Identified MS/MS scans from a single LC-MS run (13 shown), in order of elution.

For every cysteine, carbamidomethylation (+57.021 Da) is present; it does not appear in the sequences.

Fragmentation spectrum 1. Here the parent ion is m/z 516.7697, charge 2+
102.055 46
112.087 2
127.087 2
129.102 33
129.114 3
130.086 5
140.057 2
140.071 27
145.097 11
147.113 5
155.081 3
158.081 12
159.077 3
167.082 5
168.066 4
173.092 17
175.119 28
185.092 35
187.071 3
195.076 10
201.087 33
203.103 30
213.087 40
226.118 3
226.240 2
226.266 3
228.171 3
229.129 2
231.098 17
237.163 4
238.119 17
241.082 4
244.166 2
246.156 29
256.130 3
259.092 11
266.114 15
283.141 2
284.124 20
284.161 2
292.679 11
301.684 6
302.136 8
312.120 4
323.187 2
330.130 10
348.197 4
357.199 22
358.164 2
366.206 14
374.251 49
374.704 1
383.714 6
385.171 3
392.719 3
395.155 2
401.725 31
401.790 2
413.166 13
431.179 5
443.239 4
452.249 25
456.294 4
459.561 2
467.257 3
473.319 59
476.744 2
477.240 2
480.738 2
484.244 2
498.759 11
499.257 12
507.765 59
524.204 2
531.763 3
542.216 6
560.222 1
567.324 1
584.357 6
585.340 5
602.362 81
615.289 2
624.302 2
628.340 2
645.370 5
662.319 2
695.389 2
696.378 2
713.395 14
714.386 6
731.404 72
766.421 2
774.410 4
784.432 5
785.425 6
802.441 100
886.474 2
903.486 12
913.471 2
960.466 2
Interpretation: ETAEEVKAR (prob. 99%)
Fragment annotation: 102.055 -> a1 | 112.087 -> immonium R-NH3 | 129.114 -> immonium R | 145.097 -> int(TA-CO) | 155.081 -> int(TA-H2O) | 173.092 -> int(TA) | 175.119 -> y1 | 201.087 -> int(AE) | 203.103 -> a2 | 213.087 -> b2-H2O | 228.171 -> int(VK) | 229.129 -> y2-NH3 | 231.098 -> b2 | 237.163 -> y4^2+ | 241.082 -> int(EE-H2O) | 246.156 -> y2 | 259.092 -> int(EE) | 284.124 -> b3-H2O | 292.679 -> y5-H2O^2+ | 301.684 -> y5^2+ | 302.136 -> b3 | 312.120 -> int(AEE-H2O) | 330.130 -> int(AEE) | 357.199 -> y6-H2O^2+ | 366.206 -> y6^2+ | 374.251 -> y3 | 392.719 -> y7-H2O^2+ | 401.725 -> y7^2+ | 413.166 -> b4-H2O | 431.179 -> b4 | 443.239 -> y8-H2O^2+ | 452.249 -> y8^2+ | 456.294 -> y4-NH3 | 473.319 -> y4 | 507.765 -> prec-H2O^2+ | 560.222 -> b5 | 584.357 -> y5-H2O | 585.340 -> y5-NH3 | 602.362 -> y5 | 713.395 -> y6-H2O | 731.404 -> y6 | 784.432 -> y7-H2O | 802.441 -> y7 | 903.486 -> y8

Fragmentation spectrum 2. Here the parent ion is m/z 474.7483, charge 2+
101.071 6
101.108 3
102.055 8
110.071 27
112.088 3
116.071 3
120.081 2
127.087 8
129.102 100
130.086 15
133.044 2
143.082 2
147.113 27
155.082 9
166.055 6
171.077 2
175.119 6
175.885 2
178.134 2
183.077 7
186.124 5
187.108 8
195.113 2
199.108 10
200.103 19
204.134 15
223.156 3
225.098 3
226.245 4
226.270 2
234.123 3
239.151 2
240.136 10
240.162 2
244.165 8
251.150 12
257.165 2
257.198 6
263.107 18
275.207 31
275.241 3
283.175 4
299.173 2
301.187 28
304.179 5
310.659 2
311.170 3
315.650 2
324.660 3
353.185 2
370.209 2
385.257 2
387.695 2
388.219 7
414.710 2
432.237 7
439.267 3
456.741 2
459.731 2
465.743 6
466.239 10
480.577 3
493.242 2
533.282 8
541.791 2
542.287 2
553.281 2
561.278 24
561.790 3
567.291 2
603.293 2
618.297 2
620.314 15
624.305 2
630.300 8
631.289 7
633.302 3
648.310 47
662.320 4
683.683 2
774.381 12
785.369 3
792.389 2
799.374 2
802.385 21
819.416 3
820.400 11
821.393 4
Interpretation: RFQESPGK (prob. 99%)
Fragment annotation: 101.071 -> immonium Q | 101.108 -> immonium K | 102.055 -> immonium E | 112.088 -> immonium R-NH3 | 120.081 -> immonium F | 129.102 -> y1-H2O | 130.086 -> y1-NH3 | 147.113 -> y1 | 186.124 -> y2-H2O | 187.108 -> y2-NH3 | 204.134 -> y2 | 283.175 -> y3-H2O | 301.187 -> y3 | 304.179 -> b2 | 315.650 -> b5-H2O^2+ | 324.660 -> b5^2+ | 370.209 -> y4-H2O | 387.695 -> y7-H2O^2+ | 388.219 -> y4 | 432.237 -> b3 | 465.743 -> prec-H2O^2+ | 466.239 -> prec-NH3^2+ | 533.282 -> a4 | 561.278 -> b4 | 620.314 -> a5 | 630.300 -> b5-H2O | 631.289 -> b5-NH3 | 648.310 -> b5 | 774.381 -> y7-H2O | 792.389 -> y7 | 802.385 -> b7

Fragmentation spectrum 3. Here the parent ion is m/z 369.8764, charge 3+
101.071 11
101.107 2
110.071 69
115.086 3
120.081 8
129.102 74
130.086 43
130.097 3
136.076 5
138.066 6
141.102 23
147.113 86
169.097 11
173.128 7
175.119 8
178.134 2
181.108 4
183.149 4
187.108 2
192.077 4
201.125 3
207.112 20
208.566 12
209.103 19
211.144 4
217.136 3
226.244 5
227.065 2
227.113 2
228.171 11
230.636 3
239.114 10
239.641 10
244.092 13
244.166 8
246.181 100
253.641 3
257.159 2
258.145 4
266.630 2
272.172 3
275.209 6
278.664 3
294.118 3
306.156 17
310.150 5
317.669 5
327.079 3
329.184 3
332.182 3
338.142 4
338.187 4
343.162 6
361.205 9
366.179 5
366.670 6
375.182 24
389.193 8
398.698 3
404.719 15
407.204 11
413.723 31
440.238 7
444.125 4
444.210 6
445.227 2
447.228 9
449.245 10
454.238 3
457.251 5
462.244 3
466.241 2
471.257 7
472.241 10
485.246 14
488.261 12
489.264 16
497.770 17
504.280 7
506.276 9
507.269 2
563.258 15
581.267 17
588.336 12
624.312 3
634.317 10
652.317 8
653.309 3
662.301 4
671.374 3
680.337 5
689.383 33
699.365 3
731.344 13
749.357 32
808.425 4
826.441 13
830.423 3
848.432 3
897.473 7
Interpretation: LPAHTVQDVK (prob. 99%)
Fragment annotation: 101.071 -> immonium Q | 101.107 -> immonium K | 110.071 -> immonium H | 129.102 -> y1-H2O | 130.086 -> y1-NH3 | 141.102 -> int(PA-CO) | 147.113 -> y1 | 169.097 -> int(PA) | 173.128 -> int(TV-CO) | 181.108 -> y3^2+ | 183.149 -> a2 | 201.125 -> int(TV) | 209.103 -> int(AH) | 211.144 -> b2 | 228.171 -> y2-H2O | 239.114 -> int(HT) | 244.092 -> int(QD) | 246.181 -> y2 | 306.156 -> int(PAH) | 310.150 -> int(AHT) | 329.184 -> int(TVQ) | 332.182 -> y9^3+ | 343.162 -> int(VQD) | 361.205 -> y3 | 404.719 -> y7-H2O^2+ | 407.204 -> int(PAHT) | 413.723 -> y7^2+ | 440.238 -> y8-H2O^2+ | 444.210 -> int(TVQD) | 449.245 -> y8^2+ | 466.241 -> int(HTVQ) | 471.257 -> y4-H2O | 472.241 -> y4-NH3 | 489.264 -> y4 | 497.770 -> y9^2+ | 506.276 -> int(PAHTV) | 588.336 -> y5 | 671.374 -> y6-H2O | 689.383 -> y6 | 808.425 -> y7-H2O | 826.441 -> y7 | 897.473 -> y8

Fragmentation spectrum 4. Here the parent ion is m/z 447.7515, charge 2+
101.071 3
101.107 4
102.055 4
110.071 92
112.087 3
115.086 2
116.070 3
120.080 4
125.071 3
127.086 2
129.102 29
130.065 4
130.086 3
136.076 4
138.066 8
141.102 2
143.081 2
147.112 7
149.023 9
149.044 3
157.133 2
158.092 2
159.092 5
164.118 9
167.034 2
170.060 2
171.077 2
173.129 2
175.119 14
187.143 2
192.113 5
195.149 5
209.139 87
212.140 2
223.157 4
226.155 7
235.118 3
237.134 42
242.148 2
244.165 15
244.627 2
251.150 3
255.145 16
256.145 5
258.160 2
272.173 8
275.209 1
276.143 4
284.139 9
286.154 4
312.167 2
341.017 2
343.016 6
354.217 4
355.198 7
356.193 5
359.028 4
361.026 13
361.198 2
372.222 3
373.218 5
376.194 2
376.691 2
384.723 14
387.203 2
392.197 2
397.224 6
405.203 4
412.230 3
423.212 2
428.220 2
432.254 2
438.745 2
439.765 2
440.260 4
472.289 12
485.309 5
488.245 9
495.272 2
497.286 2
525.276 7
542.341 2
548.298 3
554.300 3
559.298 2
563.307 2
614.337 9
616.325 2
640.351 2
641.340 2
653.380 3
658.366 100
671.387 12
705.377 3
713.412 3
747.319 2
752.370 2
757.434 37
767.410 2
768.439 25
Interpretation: HVWVTPR (prob. 99%)
Fragment annotation: 110.071 -> immonium H | 112.087 -> immonium R-NH3 | 158.092 -> y1-NH3 | 159.092 -> immonium W | 175.119 -> y1 | 209.139 -> a2 | 237.134 -> b2 | 255.145 -> y2-NH3 | 258.160 -> int(VW-CO) | 272.173 -> y2 | 286.154 -> int(VW) | 312.167 -> b5^2+ | 356.193 -> y3-NH3 | 373.218 -> y3 | 387.203 -> int(WVT) | 405.203 -> b3-H2O | 423.212 -> b3 | 438.745 -> prec-H2O^2+ | 472.289 -> y4 | 640.351 -> y5-H2O | 641.340 -> y5-NH3 | 658.366 -> y5 | 757.434 -> y6

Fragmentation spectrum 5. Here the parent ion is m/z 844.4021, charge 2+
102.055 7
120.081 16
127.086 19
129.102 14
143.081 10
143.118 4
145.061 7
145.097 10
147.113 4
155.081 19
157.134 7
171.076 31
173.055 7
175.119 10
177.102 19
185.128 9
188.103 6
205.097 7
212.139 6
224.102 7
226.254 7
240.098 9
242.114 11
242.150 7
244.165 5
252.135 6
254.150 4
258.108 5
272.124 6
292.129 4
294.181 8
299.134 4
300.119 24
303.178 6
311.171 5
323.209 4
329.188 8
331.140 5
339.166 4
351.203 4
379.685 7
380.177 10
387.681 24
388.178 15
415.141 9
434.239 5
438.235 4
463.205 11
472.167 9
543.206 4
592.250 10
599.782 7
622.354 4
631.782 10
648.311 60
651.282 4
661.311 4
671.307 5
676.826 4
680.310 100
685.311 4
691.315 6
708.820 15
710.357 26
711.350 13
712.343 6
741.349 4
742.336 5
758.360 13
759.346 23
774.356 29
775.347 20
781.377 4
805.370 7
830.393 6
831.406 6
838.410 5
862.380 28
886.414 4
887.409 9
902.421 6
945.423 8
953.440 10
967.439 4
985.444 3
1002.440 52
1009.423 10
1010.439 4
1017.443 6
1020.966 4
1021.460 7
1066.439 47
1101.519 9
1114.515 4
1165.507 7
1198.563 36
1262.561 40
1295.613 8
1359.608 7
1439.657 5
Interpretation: LASGPPVGM[+15.9949]GNVECGAR (prob. 99%)
Fragment annotation: 102.055 -> immonium E | 157.134 -> a2 | 175.119 -> y1 | 185.128 -> b2 | 224.102 -> int(SGP-H2O) | 242.114 -> int(SGP) | 244.165 -> a3 | 252.135 -> int(GPP) | 254.150 -> b3-H2O | 294.181 -> int(PPV) | 303.178 -> y3 | 311.171 -> b4-H2O | 339.166 -> int(SGPP) | 351.203 -> int(GPPV) | 463.205 -> y4 | 592.250 -> y5 | 599.782 -> y12-CH4SO^2+ | 622.354 -> b7 | 631.782 -> y12^2+ | 648.311 -> y13-CH4SO^2+ | 671.307 -> y13-H2O^2+ | 680.310 -> y13^2+ | 691.315 -> y6 | 708.820 -> y14^2+ | 862.380 -> y8 | 945.423 -> y9-CH4SO | 1002.440 -> y10-CH4SO | 1009.423 -> y9 | 1066.439 -> y10 | 1165.507 -> y11 | 1198.563 -> y12-CH4SO | 1262.561 -> y12 | 1295.613 -> y13-CH4SO | 1359.608 -> y13 | 1439.657 -> y15-CH4SO

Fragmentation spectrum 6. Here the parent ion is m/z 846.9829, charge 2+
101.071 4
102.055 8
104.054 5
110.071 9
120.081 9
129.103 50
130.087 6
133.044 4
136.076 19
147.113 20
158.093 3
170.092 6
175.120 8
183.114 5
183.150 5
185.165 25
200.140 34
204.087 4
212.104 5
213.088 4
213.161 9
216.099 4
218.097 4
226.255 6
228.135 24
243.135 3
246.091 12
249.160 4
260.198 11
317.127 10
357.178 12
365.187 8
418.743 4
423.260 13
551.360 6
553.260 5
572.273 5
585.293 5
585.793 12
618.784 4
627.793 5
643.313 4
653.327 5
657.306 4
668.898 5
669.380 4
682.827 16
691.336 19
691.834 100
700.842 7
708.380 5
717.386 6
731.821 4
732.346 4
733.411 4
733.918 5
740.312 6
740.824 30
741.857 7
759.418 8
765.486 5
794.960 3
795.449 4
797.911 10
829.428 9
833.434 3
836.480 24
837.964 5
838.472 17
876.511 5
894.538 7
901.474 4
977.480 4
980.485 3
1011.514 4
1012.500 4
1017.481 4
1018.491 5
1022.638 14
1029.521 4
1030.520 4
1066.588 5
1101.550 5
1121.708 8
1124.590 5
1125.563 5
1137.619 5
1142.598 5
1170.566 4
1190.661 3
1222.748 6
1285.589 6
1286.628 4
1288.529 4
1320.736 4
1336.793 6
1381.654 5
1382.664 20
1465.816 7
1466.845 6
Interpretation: NLENTVKETIKYLK (prob. 99%)
Fragment annotation: 102.055 -> immonium E | 129.103 -> y1-H2O | 130.087 -> y1-NH3 | 136.076 -> immonium Y | 147.113 -> y1 | 200.140 -> a2 | 228.135 -> b2 | 260.198 -> y2 | 357.178 -> b3 | 423.260 -> y3 | 551.360 -> y4 | 572.273 -> b5 | 653.327 -> b6-H2O | 668.898 -> y11^2+ | 708.380 -> b12-H2O^2+ | 717.386 -> b12^2+ | 733.411 -> y12^2+ | 733.918 -> y12^2+ isotope | 765.486 -> y6 | 837.964 -> prec-H2O^2+ | 838.472 -> prec-NH3^2+ | 876.511 -> y7-H2O | 894.538 -> y7 | 1011.514 -> b9-H2O | 1012.500 -> b9-NH3 | 1022.638 -> y8 | 1029.521 -> b9 | 1030.520 -> b9 isotope | 1121.708 -> y9 | 1124.590 -> b10-H2O | 1125.563 -> b10-NH3 | 1142.598 -> b10 | 1222.748 -> y10 | 1336.793 -> y11 | 1465.816 -> y12

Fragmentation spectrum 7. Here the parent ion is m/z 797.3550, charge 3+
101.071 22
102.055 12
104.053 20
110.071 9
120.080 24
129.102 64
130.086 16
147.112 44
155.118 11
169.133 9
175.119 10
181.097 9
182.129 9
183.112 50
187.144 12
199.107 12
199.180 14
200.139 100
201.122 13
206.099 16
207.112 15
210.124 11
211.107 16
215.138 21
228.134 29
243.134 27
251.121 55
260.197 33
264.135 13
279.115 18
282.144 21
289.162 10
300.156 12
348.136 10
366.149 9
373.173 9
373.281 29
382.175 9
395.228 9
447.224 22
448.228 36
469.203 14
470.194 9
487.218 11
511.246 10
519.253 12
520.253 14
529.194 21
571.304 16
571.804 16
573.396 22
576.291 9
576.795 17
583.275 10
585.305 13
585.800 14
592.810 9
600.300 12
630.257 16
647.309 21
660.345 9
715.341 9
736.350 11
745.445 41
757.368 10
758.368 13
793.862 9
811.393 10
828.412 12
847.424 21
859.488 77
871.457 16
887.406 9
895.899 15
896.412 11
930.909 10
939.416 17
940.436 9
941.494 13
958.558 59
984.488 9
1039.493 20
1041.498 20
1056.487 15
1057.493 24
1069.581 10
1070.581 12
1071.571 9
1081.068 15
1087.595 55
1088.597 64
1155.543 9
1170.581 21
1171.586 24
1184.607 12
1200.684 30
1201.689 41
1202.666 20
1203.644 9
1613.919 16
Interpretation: MFSFSGFDTTNNGHTVQTENR (prob. 99%)
Fragment annotation: 101.071 -> immonium Q | 102.055 -> immonium E | 104.053 -> immonium M | 110.071 -> immonium H | 120.080 -> immonium F | 175.119 -> y1 | 251.121 -> a2 | 279.115 -> b2 | 289.162 -> y2 | 348.136 -> b3-H2O | 366.149 -> b3 | 519.253 -> y4 | 647.309 -> y5 | 736.350 -> y13^2+ | 793.862 -> y14^2+ | 847.424 -> y7 | 887.406 -> y16-NH3^2+ | 895.899 -> y16^2+ | 930.909 -> y17-NH3^2+ | 939.416 -> y17^2+ | 984.488 -> y8 | 1041.498 -> y9 | 1056.487 -> y19^2+ | 1155.543 -> y10
Likely co-fragmented peptide: QVGNM[+15.9949]TKPTTIIEVNGDTVIIK [z=3] - 147.112 -> y1 | 228.134 -> b2 | 260.197 -> y2 | 373.281 -> y3 | 573.396 -> y5 | 745.445 -> y7 | 859.488 -> y8 | 958.558 -> y9 | 1087.595 -> y10 | 1200.684 -> y11

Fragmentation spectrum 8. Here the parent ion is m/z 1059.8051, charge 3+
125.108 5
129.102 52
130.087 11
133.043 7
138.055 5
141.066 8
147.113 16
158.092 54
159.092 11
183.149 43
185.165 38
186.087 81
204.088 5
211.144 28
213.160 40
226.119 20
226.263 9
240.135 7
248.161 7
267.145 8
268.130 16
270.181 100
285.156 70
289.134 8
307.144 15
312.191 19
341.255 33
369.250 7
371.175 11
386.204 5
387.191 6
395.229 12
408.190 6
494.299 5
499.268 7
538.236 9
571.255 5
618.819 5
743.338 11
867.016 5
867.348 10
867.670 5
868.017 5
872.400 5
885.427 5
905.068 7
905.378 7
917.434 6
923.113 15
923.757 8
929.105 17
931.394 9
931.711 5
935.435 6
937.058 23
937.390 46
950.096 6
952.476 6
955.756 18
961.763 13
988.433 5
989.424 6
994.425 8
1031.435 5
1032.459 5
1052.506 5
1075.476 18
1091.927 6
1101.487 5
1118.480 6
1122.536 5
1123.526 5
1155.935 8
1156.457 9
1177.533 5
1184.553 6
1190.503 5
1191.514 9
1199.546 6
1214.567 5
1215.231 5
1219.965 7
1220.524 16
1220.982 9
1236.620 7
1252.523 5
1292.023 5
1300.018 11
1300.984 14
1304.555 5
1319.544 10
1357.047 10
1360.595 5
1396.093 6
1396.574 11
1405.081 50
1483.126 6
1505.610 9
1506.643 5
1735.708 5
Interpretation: VLGVPLCKEDCQSWWEDCRTSYTCK (prob. 99%)
Fragment annotation: 129.102 -> y1-H2O | 130.087 -> y1-NH3 | 133.043 -> immonium C(cam) | 147.113 -> y1 | 159.092 -> immonium W | 185.165 -> a2 | 213.160 -> b2 | 270.181 -> b3 | 289.134 -> y2-H2O | 307.144 -> y2 | 341.255 -> a4 | 369.250 -> b4 | 371.175 -> int(PLC) | 408.190 -> y3 | 499.268 -> int(PLCK) | 538.236 -> y8^2+ | 571.255 -> y4 | 743.338 -> int(PLCKED) | 1075.476 -> y8 | 1155.935 -> y17^2+ | 1190.503 -> y9 | 1300.018 -> y19^2+ | 1319.544 -> y10 | 1396.574 -> y21-NH3^2+ | 1405.081 -> y21^2+ | 1483.126 -> y23^2+ | 1505.610 -> y11

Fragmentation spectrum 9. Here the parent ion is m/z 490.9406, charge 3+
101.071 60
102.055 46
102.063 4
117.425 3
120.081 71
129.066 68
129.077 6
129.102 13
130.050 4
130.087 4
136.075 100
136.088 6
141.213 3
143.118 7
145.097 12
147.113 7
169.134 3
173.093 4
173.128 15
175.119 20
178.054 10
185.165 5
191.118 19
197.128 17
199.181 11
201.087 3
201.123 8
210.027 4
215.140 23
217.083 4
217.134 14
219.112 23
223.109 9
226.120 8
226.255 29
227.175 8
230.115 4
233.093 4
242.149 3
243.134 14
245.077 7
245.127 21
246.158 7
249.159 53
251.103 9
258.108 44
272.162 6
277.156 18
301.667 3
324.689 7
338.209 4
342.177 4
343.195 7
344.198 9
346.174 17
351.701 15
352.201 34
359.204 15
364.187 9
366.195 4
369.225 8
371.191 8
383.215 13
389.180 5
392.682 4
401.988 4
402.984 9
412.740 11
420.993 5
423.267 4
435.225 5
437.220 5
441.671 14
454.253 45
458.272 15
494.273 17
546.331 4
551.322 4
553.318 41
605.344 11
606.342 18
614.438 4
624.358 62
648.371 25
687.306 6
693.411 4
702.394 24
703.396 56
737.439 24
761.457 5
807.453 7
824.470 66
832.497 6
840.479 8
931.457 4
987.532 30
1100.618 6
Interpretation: GAEILYSLAVAHAR (prob. 99%)
Fragment annotation: 101.071 -> a2 | 102.055 -> immonium E | 129.066 -> b2 | 136.075 -> immonium Y | 173.093 -> int(AE-CO) | 173.128 -> int(SL-CO) | 175.119 -> y1 | 199.181 -> int(IL-CO) | 201.087 -> int(AE) | 201.123 -> int(SL) | 215.140 -> int(EI-CO) | 219.112 -> y4-NH3^2+ | 223.109 -> int(YS-CO) | 227.175 -> int(IL) | 230.115 -> a3 | 233.093 -> int(YS-H2O) | 242.149 -> int(AVA) | 243.134 -> int(EI) | 246.158 -> y2 | 249.159 -> int(LY-CO) | 251.103 -> int(YS) | 258.108 -> b3 | 272.162 -> int(SLA) | 277.156 -> int(LY) | 343.195 -> a4 | 346.174 -> int(LYS-H2O) | 364.187 -> int(LYS) | 366.195 -> y3-NH3 | 369.225 -> y7^2+ | 371.191 -> b4 | 383.215 -> y3 | 412.740 -> y8^2+ | 435.225 -> int(YSLA) | 437.220 -> y4-NH3 | 454.253 -> y4 | 494.273 -> y9^2+ | 553.318 -> y5 | 624.358 -> y6 | 737.439 -> y7 | 807.453 -> y8-NH3 | 824.470 -> y8 | 987.532 -> y9 | 1100.618 -> y10
Likely co-fragmented peptide: FALPQYLK [z=2] - 147.113 -> y1 | 551.322 -> y4 | 648.371 -> y5 | 761.457 -> y6 | 832.497 -> y7

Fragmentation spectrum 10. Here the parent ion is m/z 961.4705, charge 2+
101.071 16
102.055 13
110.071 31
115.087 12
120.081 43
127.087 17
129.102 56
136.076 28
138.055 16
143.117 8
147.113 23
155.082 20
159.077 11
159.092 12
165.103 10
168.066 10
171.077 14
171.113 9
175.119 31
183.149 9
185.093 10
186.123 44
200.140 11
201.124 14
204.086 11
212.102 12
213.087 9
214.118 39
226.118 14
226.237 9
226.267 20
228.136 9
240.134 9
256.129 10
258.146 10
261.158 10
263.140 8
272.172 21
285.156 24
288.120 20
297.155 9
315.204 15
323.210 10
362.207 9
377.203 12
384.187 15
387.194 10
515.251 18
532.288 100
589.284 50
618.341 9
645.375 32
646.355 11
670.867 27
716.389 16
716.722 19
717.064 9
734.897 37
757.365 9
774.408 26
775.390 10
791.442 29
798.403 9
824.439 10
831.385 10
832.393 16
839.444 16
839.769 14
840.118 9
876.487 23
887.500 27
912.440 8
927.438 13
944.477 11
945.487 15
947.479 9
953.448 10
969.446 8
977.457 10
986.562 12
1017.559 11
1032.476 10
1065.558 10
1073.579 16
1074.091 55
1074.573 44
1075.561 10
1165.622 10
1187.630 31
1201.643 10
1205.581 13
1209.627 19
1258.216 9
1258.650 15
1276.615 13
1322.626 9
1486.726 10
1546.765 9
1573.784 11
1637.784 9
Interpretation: NVASSEM[+15.9949]NSVLEIPYPR (prob. 99%)
Fragment annotation: 102.055 -> immonium E | 136.076 -> immonium Y | 175.119 -> y1 | 186.123 -> a2 | 214.118 -> b2 | 240.134 -> int(VAS-H2O) | 258.146 -> int(VAS) | 272.172 -> y2 | 285.156 -> b3 | 515.251 -> y4-NH3 | 532.288 -> y4 | 645.375 -> y5 | 774.408 -> y6 | 887.500 -> y7 | 986.562 -> y8 | 1187.630 -> y10 | 1573.784 -> y14-CH4SO | 1637.784 -> y14

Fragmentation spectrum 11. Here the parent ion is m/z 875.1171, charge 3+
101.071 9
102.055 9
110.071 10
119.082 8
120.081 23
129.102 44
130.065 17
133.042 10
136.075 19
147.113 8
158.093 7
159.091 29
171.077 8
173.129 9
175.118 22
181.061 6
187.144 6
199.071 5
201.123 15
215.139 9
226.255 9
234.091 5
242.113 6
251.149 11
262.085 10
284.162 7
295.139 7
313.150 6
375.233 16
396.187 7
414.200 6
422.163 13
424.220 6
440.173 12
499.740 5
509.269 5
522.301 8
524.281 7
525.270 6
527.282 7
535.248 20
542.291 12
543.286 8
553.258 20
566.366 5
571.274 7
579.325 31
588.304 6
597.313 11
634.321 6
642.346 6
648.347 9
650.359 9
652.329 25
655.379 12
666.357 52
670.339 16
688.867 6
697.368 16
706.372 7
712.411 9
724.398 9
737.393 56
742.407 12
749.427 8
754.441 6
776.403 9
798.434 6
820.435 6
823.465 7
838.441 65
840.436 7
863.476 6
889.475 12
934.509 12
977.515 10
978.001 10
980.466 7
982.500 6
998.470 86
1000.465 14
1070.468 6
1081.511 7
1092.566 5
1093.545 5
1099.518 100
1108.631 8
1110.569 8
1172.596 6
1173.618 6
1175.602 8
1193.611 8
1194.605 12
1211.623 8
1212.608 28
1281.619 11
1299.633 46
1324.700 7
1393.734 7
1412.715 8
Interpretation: ESGPSLVKPSQTLSLTCTASGFSLR (prob. 99%)
Fragment annotation: 101.071 -> immonium Q | 102.055 -> a1 | 120.081 -> immonium F | 133.042 -> immonium C(cam) | 158.093 -> y1-NH3 | 173.129 -> int(SL-CO) | 175.118 -> y1 | 187.144 -> int(TL-CO) | 199.071 -> b2-H2O | 201.123 -> int(SL) | 215.139 -> int(TL) | 234.091 -> int(TC-CO) | 242.113 -> int(SGP) | 262.085 -> int(TC) | 295.139 -> int(PSQ-H2O) | 313.150 -> int(PSQ) | 375.233 -> y3 | 414.200 -> int(PSQT) | 440.173 -> b5-H2O | 499.740 -> y9^2+ | 522.301 -> y4 | 527.282 -> int(PSQTL) | 553.258 -> b6-H2O | 571.274 -> b6 | 579.325 -> y5 | 597.313 -> b12-H2O^2+ | 642.346 -> a7 | 648.347 -> y6-H2O | 652.329 -> b7-H2O | 666.357 -> y6 | 670.339 -> b7 | 697.368 -> b14-H2O^2+ | 706.372 -> b14^2+ | 737.393 -> y7 | 798.434 -> b8 | 820.435 -> y8-H2O | 838.441 -> y8 | 977.515 -> y18^2+ | 980.466 -> y9-H2O | 998.470 -> y9 | 1081.511 -> y10-H2O | 1092.566 -> b11-H2O | 1093.545 -> b11-NH3 | 1099.518 -> y10 | 1110.569 -> b11 | 1193.611 -> b12-H2O | 1194.605 -> b12-NH3 | 1211.623 -> b12 | 1212.608 -> y11 | 1281.619 -> y12-H2O | 1299.633 -> y12 | 1324.700 -> b13 | 1393.734 -> b14-H2O | 1412.715 -> y13

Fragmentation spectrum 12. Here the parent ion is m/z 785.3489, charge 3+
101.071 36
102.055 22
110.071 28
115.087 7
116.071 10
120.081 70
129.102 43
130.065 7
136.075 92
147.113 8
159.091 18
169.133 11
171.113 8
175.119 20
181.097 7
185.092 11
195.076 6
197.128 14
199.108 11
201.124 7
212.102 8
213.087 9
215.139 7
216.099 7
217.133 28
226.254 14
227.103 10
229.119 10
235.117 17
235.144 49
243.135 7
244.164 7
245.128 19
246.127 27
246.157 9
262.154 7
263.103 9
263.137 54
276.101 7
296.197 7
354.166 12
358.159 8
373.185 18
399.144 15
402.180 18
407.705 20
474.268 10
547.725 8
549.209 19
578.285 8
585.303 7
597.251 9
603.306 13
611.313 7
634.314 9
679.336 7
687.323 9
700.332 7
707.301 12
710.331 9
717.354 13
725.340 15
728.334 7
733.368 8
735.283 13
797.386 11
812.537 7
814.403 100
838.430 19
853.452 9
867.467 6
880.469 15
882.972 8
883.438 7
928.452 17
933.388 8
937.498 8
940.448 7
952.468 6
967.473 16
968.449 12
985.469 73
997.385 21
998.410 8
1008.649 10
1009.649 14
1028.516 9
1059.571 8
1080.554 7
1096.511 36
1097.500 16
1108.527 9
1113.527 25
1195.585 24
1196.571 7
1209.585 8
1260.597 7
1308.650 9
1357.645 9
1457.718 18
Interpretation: CIQM[+15.9949]WFDPFQGNPNEEVAR (prob. 99%)
Fragment annotation: 101.071 -> immonium Q | 102.055 -> immonium E | 120.081 -> immonium F | 159.091 -> immonium W | 175.119 -> y1 | 246.127 -> a2 | 246.157 -> y2 | 358.159 -> int(EEV) | 373.185 -> int(PFQ) | 402.180 -> b3 | 407.705 -> y7^2+ | 474.268 -> y4 | 549.209 -> b4 | 585.303 -> y5-H2O | 603.306 -> y5 | 679.336 -> y12^2+ | 700.332 -> y6-NH3 | 707.301 -> a5 | 717.354 -> y6 | 728.334 -> y13-NH3^2+ | 735.283 -> b5 | 797.386 -> y7-NH3 | 814.403 -> y7 | 928.452 -> y8 | 933.388 -> b7-CH4SO | 967.473 -> y9-H2O | 968.449 -> y9-NH3 | 985.469 -> y9 | 997.385 -> b7 | 1096.511 -> y10-NH3 | 1097.500 -> y18^2+ | 1113.527 -> y10 | 1260.597 -> y11 | 1357.645 -> y12

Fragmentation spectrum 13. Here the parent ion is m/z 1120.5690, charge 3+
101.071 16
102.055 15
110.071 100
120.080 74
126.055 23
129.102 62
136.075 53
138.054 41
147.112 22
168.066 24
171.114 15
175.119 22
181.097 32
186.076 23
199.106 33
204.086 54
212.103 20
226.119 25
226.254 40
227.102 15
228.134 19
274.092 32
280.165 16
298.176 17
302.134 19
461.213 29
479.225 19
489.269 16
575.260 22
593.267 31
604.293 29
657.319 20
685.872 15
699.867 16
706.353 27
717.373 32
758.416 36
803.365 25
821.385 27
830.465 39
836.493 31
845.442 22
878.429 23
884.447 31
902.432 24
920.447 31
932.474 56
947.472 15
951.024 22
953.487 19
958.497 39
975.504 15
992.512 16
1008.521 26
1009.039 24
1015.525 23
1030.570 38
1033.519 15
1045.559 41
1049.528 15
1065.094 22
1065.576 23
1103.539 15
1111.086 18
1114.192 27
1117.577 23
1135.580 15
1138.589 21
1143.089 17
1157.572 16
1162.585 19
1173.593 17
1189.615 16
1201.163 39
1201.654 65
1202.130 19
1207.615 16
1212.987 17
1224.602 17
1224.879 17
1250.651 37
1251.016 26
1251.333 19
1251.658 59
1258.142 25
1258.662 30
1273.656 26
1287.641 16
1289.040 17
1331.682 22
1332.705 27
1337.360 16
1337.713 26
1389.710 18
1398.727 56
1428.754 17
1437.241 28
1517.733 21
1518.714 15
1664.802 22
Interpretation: LKDVDKEFYLFPTVFDENESLLLDDNIK (prob. 90%)
Fragment annotation: 102.055 -> immonium E | 120.080 -> immonium F | 129.102 -> y1-H2O | 136.075 -> immonium Y | 147.112 -> y1 | 280.165 -> int(PTV-H2O) | 298.176 -> int(PTV) | 489.269 -> y4 | 604.293 -> y5 | 699.867 -> b11^2+ | 717.373 -> y6 | 830.465 -> y7 | 958.497 -> b8-NH3 | 975.504 -> b8 | 1030.570 -> y9 | 1138.589 -> b9 | 1251.658 -> b10 | 1273.656 -> y11 | 1398.727 -> b11 | 1517.733 -> y13 | 1664.802 -> y14

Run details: Proteolytic enzyme: trypsin. Instrument = Orbitrap Exploris 480.